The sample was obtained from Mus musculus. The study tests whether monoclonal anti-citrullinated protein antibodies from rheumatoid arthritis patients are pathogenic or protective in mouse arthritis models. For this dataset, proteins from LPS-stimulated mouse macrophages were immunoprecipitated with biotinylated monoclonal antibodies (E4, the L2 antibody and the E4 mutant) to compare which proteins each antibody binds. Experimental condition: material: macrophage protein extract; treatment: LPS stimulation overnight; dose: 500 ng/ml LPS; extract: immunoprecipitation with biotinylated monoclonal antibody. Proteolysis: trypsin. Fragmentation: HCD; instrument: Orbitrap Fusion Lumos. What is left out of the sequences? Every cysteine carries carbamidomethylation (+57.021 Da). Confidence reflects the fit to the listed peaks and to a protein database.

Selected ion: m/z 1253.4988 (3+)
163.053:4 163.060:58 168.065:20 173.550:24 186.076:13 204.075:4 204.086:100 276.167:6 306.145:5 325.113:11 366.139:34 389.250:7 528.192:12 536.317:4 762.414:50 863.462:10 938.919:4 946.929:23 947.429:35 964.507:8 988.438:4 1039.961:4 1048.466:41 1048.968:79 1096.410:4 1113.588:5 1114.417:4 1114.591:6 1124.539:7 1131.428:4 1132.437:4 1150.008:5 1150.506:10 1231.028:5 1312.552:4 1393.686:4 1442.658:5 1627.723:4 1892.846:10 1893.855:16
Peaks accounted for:
ion	m/z
y2 +TR	276.167
y3 +L	389.250
y4 +F	536.317
y6 +PE	762.414
y7 +T	863.462
y8 +T	964.507
y9 +C	1124.539
b3 +TGF	306.145
b10-NH3	1114.417
HexNAc-2H2O	168.065
HexNAc-H2O	186.076
HexNAc	204.086
HexHexNAc	366.139
Hex2HexNAc	528.192
Y0(2+)	946.929
Y1(2+)	1048.466
Y2(2+)	1150.008
Y3(2+)	1231.028
Y0	1892.846
Y0(2+) M+1	947.429
Y1(2+) M+1	1048.968
Y2(2+) M+1	1150.506
Y0 M+1	1893.855
Sequences that fit: {"TGFYGEN(HexNAc2Hex9)CTTPEFLTR as its M+1 isotope": "fairly confident, 90%"}
Theoretical neutral mass: 3756.4752 Da
Bonds covered: 8 of 15
Source protein: Prostaglandin G/H synthase 2 (Ptgs2, Q05769)
Location: 47-62
Precursor neutral mass: 3757.475 Da (M+1 peak)